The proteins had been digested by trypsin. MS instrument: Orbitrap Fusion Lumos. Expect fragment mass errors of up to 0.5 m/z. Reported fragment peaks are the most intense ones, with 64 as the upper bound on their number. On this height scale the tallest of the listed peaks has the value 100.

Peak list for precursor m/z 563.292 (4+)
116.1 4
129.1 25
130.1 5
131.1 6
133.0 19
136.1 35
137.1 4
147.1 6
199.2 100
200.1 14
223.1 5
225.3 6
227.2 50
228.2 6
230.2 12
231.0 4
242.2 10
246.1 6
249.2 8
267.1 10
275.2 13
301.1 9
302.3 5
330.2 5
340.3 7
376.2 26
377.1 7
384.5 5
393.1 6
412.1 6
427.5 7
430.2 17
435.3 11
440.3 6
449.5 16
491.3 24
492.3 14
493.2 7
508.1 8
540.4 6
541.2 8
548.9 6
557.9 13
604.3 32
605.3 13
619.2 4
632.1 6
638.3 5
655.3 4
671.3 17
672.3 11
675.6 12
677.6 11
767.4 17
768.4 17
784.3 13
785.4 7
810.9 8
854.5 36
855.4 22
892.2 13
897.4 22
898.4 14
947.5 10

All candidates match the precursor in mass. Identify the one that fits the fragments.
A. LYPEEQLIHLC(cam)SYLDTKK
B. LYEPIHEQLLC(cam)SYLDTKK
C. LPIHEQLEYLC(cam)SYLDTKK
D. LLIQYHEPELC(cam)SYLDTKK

D, that is, LLIQYHEPELC(cam)SYLDTKK.

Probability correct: 0.99
Peak annotations:
129.1 y1-H2O
136.1 Imm-Y
147.1 y1
199.2 a2
227.2 b2
246.1 y4 2+
275.2 y2
340.3 b3
376.2 y3
377.1 y3 13C
449.5 b7 2+
491.3 y4
604.3 y5
605.3 y5 13C
675.6 y16 3+
677.6 y11 2+
767.4 y6
768.4 b6
854.5 y7
855.4 y7 13C
892.2 y14 2+
897.4 b7
898.4 b7 13C